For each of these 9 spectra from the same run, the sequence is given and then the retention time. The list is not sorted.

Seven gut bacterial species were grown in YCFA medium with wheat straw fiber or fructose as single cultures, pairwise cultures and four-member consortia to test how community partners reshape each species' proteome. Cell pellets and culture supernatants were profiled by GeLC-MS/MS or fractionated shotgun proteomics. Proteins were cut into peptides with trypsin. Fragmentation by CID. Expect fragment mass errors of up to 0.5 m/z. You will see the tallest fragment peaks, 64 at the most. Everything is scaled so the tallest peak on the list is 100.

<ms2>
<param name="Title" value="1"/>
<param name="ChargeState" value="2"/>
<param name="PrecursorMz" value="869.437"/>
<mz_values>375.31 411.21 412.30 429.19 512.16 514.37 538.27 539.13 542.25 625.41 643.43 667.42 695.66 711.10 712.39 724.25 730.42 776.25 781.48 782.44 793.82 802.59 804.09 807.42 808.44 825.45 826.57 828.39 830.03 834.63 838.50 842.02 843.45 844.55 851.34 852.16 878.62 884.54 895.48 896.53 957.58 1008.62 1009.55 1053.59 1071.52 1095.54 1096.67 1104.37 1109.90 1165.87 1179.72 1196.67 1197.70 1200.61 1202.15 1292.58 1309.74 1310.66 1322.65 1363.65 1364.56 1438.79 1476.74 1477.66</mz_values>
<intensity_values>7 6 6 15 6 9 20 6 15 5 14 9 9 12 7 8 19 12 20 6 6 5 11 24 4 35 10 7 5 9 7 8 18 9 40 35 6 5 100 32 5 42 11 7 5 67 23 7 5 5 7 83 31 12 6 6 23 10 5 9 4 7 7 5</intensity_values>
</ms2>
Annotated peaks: 895.48 [y7], 1196.67 [y10], 1095.54 [y9], 1008.62 [y8], 825.45 [b8-H2O], 896.53 [y7 isotope], 1197.70 [y10 isotope], 1309.74 [y11], 1096.67 [y9 isotope], 538.27 [y4], 781.48 [y6], 730.42 [b7], 843.45 [b8], 542.25 [b5], 429.19 [b4], 643.43 [b6], 1200.61 [b11], 711.10 [y12-H2O++], 1009.55 [y8 isotope], 1310.66 [y11 isotope], 826.57 [b8-H2O isotope], 514.37 [a5], 844.55 [b8 isotope], 667.42 [y5], 1363.65 [b12], 1179.72 [y10-NH3], 1438.79 [y12], 375.31 [y3], 1053.59 [b10-H2O], 712.39 [b7-H2O], 1476.74 [b13], 411.21 [b4-H2O], 782.44 [y6 isotope], 539.13 [y4 isotope], 625.41 [b6-H2O], 1477.66 [b13 isotope], 957.58 [b9], 1071.52 [b10], 1364.56 [b12 isotope]
What it could be: {"GEIEITSINNEYLSR": 0.99}
Retention time: 57.8 min

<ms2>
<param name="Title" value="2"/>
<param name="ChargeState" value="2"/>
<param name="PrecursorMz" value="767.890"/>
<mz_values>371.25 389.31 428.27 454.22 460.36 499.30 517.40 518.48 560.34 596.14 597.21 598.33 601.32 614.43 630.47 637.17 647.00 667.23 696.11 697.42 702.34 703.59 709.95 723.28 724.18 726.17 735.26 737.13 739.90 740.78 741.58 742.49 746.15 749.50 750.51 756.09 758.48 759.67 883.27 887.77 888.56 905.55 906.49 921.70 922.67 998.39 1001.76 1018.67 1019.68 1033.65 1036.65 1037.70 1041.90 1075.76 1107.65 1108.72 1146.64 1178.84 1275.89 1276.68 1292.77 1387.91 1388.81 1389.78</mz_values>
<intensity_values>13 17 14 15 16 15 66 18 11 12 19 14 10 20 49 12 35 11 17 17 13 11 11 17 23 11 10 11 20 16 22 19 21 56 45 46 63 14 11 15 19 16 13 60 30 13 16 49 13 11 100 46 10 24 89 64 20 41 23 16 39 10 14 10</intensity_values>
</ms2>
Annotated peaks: 1036.65 [y9], 1107.65 [y10], 517.40 [y5], 1108.72 [y10 isotope], 758.48 [y7], 921.70 [y8], 630.47 [y6], 1018.67 [b9], 1037.70 [y9 isotope], 1178.84 [y11], 1292.77 [y12], 647.00 [y12++], 922.67 [y8 isotope], 1075.76 [b10], 741.58 [y7-NH3], 1146.64 [b11], 614.43 [b6], 888.56 [b8-NH3], 518.48 [y5 isotope], 389.31 [y3], 905.55 [b8], 460.36 [y4], 499.30 [b5], 428.27 [b4], 759.67 [y7 isotope], 1388.81 [b13], 1019.68 [b9 isotope], 1389.78 [b13 isotope]
What it could be: {"LENAADYQLGAEIK": 0.99}
Retention time: 48.3 min

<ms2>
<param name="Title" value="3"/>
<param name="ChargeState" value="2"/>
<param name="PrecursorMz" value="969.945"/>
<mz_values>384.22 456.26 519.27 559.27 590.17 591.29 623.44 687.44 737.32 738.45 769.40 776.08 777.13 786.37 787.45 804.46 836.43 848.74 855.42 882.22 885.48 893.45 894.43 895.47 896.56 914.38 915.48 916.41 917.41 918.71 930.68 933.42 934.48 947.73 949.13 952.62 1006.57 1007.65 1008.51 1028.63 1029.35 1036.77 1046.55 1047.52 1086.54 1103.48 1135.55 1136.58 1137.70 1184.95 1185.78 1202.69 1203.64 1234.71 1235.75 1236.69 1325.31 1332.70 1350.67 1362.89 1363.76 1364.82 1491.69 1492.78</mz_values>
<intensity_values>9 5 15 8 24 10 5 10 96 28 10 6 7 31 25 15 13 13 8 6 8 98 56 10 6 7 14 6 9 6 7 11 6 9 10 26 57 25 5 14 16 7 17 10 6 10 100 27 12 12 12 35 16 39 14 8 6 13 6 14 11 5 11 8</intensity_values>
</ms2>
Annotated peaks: 1135.55 [y10], 893.45 [y8], 737.32 [y6], 1006.57 [y9], 894.43 [y8 isotope], 1234.71 [y11], 1202.69 [b11], 786.37 [b7-H2O], 738.45 [y6 isotope], 1136.58 [y10 isotope], 1007.65 [y9 isotope], 590.17 [y5], 1046.55 [b9], 1203.64 [b11 isotope], 804.46 [b7], 519.27 [y4], 915.48 [b8-H2O], 1235.75 [y11 isotope], 836.43 [y7], 848.74 [y15++], 1332.70 [b12-NH3], 933.42 [b8], 1491.69 [y13], 687.44 [b6-H2O], 1047.52 [b9 isotope], 1103.48 [b10], 591.29 [y5 isotope], 559.27 [b5-H2O], 1492.78 [y13 isotope], 1086.54 [b10-NH3], 934.48 [b8 isotope]
What it could be: {"ENGFEQVELGVFADNDR": 0.99}
Retention time: 72.7 min

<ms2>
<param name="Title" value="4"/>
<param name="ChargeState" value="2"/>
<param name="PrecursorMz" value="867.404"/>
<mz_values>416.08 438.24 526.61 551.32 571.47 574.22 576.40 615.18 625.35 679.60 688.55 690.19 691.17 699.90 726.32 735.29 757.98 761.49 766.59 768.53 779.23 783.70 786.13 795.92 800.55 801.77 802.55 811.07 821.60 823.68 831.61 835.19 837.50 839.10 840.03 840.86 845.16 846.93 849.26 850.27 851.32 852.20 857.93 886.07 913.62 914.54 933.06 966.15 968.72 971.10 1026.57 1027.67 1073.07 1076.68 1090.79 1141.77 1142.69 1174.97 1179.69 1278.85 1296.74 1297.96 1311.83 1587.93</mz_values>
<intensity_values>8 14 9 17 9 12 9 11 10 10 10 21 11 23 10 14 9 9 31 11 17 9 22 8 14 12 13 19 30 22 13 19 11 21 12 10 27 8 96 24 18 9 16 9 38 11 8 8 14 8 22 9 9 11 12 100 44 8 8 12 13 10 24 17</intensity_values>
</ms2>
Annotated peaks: 1141.77 [y9], 1142.69 [y9 isotope], 913.62 [y7], 766.59 [y6], 821.60 [b8], 1311.83 [y11], 1026.57 [y8], 839.10 [y14++], 1587.93 [b14], 551.32 [y4], 438.24 [y3], 968.72 [b9], 1296.74 [b12], 1278.85 [b12-H2O], 914.54 [y7 isotope], 679.60 [y5], 571.47 [y9++], 1027.67 [y8 isotope]
What it could be: {"GYDSGIDIM(+15.99)SQLYQK": 0.99}
Retention time: 55.6 min

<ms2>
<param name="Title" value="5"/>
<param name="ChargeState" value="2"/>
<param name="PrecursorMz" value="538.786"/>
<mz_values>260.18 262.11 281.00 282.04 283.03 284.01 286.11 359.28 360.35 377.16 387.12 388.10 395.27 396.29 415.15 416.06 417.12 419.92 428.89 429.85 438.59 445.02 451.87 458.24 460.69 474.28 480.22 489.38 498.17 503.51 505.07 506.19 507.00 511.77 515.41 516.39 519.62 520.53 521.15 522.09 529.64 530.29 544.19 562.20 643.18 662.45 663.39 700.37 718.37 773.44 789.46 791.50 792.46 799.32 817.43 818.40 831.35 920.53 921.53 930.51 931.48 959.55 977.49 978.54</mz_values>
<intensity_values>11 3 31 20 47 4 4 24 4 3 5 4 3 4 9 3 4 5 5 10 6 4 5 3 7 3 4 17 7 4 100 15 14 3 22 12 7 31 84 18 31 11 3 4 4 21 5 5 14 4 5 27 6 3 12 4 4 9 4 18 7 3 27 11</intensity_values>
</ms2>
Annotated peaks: 529.64 [prec-H2O++], 977.49 [y9], 791.50 [y7], 359.28 [y3], 515.41 [y5], 662.45 [y6], 930.51 [b9], 489.38 [y9++], 718.37 [b7], 817.43 [b8], 978.54 [y9 isotope], 260.18 [y2], 920.53 [y8], 415.15 [b4], 931.48 [b9 isotope], 792.46 [y7 isotope], 700.37 [b7-H2O], 789.46 [a8], 663.39 [y6 isotope], 562.20 [b5], 818.40 [b8 isotope], 360.35 [y3 isotope], 773.44 [y7-H2O], 286.11 [b3], 396.29 [y7++], 921.53 [y8 isotope], 544.19 [b5-H2O], 458.24 [y4], 799.32 [b8-H2O], 416.06 [b4 isotope], 959.55 [y9-H2O]
What it could be: {"VGEEM(+15.99)GVVIK": 0.99}
Retention time: 31.0 min

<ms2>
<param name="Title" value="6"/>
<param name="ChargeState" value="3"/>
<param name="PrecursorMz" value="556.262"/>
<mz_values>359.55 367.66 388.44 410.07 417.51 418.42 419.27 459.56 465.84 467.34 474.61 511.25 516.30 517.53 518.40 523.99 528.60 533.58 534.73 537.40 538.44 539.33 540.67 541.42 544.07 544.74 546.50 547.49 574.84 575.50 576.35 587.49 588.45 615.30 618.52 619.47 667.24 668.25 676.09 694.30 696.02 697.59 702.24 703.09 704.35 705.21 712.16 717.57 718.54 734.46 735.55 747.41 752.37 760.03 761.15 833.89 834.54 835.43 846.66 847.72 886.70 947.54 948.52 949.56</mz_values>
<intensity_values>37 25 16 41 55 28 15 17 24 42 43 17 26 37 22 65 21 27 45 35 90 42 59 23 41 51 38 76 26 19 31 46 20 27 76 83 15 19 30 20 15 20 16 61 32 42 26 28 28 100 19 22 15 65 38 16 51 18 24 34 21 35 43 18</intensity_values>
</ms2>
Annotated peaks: 734.46 [y7], 540.67 [b9++], 417.51 [y8++], 834.54 [b7], 587.49 [y6], 467.34 [b8++], 546.50 [y10++], 704.35 [b13++], 576.35 [b5 or b10++], 676.09 [b12++], 516.30 [y5], 367.66 [y7++], 588.45 [y6 isotope], 735.55 [y7 isotope], 835.43 [b7 isotope], 388.44 [y4]
What it could be: {"QDNFAEEVM(+15.99)AQAGLK": 0.99}
Retention time: 58.9 min

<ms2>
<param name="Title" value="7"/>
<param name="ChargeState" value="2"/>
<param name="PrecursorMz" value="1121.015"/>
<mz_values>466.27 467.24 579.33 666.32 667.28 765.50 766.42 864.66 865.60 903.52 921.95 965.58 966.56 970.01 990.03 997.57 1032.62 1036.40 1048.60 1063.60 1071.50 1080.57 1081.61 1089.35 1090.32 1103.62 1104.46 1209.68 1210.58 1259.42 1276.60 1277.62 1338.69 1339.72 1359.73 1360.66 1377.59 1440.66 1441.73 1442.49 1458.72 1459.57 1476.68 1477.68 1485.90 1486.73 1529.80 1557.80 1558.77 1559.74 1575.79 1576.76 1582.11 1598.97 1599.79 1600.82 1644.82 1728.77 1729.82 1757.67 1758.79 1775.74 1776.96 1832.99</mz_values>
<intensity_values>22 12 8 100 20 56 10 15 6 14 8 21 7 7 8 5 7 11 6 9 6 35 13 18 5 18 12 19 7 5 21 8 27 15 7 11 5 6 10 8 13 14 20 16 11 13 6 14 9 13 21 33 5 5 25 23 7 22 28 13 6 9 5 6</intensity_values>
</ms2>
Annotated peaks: 666.32 [y6], 765.50 [y7], 1080.57 [y10], 1729.82 [y15 isotope], 1338.69 [y12], 1599.79 [y14], 1600.82 [y14 isotope], 466.27 [y4], 1728.77 [y15], 1276.60 [b11], 965.58 [y9], 1575.79 [b14], 1476.68 [b13], 667.28 [y6 isotope], 1209.68 [y11], 1477.68 [b13 isotope], 1339.72 [y12 isotope], 864.66 [y8], 1557.80 [b14-H2O], 903.52 [b8], 1459.57 [b13-NH3], 1458.72 [b13-H2O], 1081.61 [y10 isotope], 1485.90 [y13], 1360.66 [b12-NH3], 766.42 [y7 isotope], 1775.74 [b16], 1063.60 [y10-NH3], 579.33 [y5], 1277.62 [b11 isotope], 1644.82 [b15-H2O], 1210.58 [y11 isotope], 966.56 [y9 isotope], 1032.62 [b9], 1359.73 [b12-H2O], 970.01 [y17-H2O++], 1071.50 [y19++], 1832.99 [b17], 865.60 [y8 isotope], 1377.59 [b12], 1259.42 [b11-NH3]
What it could be: {"VANDIENM(+15.99)EEDTVVSLGFDK": 0.99}
Retention time: 66.6 min

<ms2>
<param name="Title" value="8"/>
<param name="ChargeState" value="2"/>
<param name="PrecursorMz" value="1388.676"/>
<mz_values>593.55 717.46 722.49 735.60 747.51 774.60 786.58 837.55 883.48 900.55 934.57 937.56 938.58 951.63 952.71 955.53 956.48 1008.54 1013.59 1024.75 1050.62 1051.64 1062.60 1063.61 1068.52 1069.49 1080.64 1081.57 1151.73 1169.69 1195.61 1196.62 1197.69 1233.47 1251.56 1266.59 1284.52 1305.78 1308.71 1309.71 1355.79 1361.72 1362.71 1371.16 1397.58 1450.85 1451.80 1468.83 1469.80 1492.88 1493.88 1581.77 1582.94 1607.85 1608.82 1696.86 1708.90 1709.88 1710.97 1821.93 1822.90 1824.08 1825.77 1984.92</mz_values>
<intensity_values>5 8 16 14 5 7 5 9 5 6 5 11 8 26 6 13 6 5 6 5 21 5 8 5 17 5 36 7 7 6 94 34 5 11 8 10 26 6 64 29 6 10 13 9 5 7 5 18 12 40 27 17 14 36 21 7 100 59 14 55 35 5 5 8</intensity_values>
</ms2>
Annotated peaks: 1708.90 [y15], 1195.61 [y10], 1308.71 [y11], 1709.88 [y15 isotope], 1821.93 [y16], 1492.88 [y13], 1607.85 [y14], 1080.64 [y9], 1822.90 [y16 isotope], 1196.62 [y10 isotope], 1309.71 [y11 isotope], 1493.88 [y13 isotope], 951.63 [y8], 1284.52 [b11], 1608.82 [y14 isotope], 1050.62 [b9-H2O], 1468.83 [b13], 1581.77 [b14], 1068.52 [b9], 722.49 [y6], 735.60 [b6], 1582.94 [b14 isotope], 1362.71 [y12-NH3], 955.53 [b8], 1469.80 [b13 isotope], 937.56 [b8-H2O], 1361.72 [y12-H2O], 1266.59 [b11-H2O], 837.55 [y7], 938.58 [b8-H2O isotope], 1984.92 [y17], 1062.60 [y9-H2O], 717.46 [b6-H2O], 1696.86 [b15], 1151.73 [b10-H2O], 1450.85 [b13-H2O], 1081.57 [y9 isotope], 1169.69 [b10], 952.71 [y8 isotope], 956.48 [b8 isotope], 934.57 [y8-NH3], 1051.64 [b9-H2O isotope], 593.55 [y5], 1069.49 [b9 isotope]
What it could be: {"YLELTDGYITDIALDENDEIIGYK": 0.99}
Retention time: 95.0 min

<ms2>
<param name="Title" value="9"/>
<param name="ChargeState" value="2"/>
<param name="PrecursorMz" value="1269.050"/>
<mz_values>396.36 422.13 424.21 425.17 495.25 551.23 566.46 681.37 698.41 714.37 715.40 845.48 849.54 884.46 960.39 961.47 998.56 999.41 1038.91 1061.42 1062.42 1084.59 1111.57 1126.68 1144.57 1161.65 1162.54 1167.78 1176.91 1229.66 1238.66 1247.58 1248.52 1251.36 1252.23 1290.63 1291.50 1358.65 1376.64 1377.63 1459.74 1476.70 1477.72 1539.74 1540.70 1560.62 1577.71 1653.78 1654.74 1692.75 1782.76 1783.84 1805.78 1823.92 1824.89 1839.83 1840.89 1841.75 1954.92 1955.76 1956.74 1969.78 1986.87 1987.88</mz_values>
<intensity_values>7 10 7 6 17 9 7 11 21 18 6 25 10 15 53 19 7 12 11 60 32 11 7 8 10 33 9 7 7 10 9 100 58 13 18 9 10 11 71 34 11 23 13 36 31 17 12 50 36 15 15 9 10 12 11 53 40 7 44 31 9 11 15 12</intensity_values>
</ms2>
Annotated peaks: 1247.58 [y10], 1376.64 [y11], 1061.42 [y9], 1248.52 [y10 isotope], 960.39 [y8], 1839.83 [y15], 1653.78 [y13], 1954.92 [y16], 1840.89 [y15 isotope], 1654.74 [y13 isotope], 1539.74 [y12], 1377.63 [y11 isotope], 1161.65 [b12], 1062.42 [y9 isotope], 1540.70 [y12 isotope], 1955.76 [y16 isotope], 845.48 [y7], 1476.70 [b14], 698.41 [b8], 961.47 [y8 isotope], 714.37 [y6], 495.25 [b6-NH3], 1560.62 [b15-NH3], 1782.76 [y14], 884.46 [b10], 1986.87 [b18], 1692.75 [b16], 1477.72 [b14 isotope], 1577.71 [b15], 1823.92 [b17], 1987.88 [b18 isotope], 1969.78 [b18-NH3], 1358.65 [y11-H2O], 1824.89 [b17 isotope], 1459.74 [b14-NH3], 681.37 [b8-NH3], 1084.59 [y19++], 1144.57 [b12-NH3], 1229.66 [y10-H2O], 1805.78 [b17-H2O], 1290.63 [b13], 1783.84 [y14 isotope], 551.23 [y5], 1162.54 [b12 isotope], 1167.78 [y21-H2O++], 424.21 [b5-NH3], 1176.91 [y21++], 566.46 [b7-NH3], 998.56 [b11], 715.40 [y6 isotope]
What it could be: {"ANLAAAADGENYEWTDMYEGFAK": 0.99}
Retention time: 74.6 min